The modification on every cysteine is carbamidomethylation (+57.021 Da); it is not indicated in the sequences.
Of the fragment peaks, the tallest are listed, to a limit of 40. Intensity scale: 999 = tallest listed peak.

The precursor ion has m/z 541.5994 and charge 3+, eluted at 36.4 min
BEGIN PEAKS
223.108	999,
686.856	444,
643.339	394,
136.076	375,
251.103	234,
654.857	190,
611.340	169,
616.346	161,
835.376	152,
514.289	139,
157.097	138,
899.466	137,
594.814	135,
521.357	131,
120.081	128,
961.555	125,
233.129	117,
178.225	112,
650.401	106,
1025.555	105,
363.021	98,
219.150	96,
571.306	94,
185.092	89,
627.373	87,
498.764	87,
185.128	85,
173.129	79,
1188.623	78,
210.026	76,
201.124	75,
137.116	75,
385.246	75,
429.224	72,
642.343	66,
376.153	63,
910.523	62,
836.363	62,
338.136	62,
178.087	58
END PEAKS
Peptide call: SYSPYDM[Oxidation]LESIR[Label:13C(6)15N(4)]K[Label:13C(6)15N(2)]
Probability: 99%
Mods: oxidation on M7, a heavy SILAC label on R12 and a heavy SILAC label on K13; Theoretical neutral mass: 1621.7777 Da; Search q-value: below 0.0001; Residues the ladder does not order: S1-Y2, M7-L8, S10-K13
Fragment ions:
BEGIN PEAKS
223.108	999 <a2>,
686.856	444 <y11^2>,
643.339	394 <y10^2>,
136.076	375 <imm. Y>,
251.103	234 <b2>,
654.857	190 <y11-64^2>,
611.340	169 <y10-64^2>,
616.346	161 <?>,
835.376	152 <?>,
514.289	139 <?>,
157.097	138 <internal SP-28>,
899.466	137 <?>,
594.814	135 <y9^2>,
521.357	131 <y4>,
120.081	128 <?>,
961.555	125 <y8-64>,
233.129	117 <?>,
178.225	112 <?>,
650.401	106 <y5>,
1025.555	105 <y8>,
363.021	98 <?>,
219.150	96 <?>,
571.306	94 <?>,
185.092	89 <internal SP>,
627.373	87 <?>,
498.764	87 <?>,
185.128	85 <?>,
173.129	79 <internal SI-28>,
1188.623	78 <y9>,
210.026	76 <?>,
201.124	75 <internal SI>,
137.116	75 <y1-18>,
385.246	75 <?>,
429.224	72 <?>,
642.343	66 <?>,
376.153	63 <internal PYD>,
910.523	62 <y7>,
836.363	62 <?>,
338.136	62 <b3>,
178.087	58 <?>
END PEAKS

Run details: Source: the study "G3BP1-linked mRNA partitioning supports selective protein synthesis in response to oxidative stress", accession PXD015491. The analysed material came from Homo sapiens. Sample conditions: strain: PC-3; material: cells; extract: streptavidin pull-down of APEX-biotinylated proteins; silac mix: light empty-vector APEX control and heavy APEX-G3BP1. Peptides were generated by digestion with trypsin. Mass spectrometer Orbitrap Fusion Lumos, fragmentation HCD.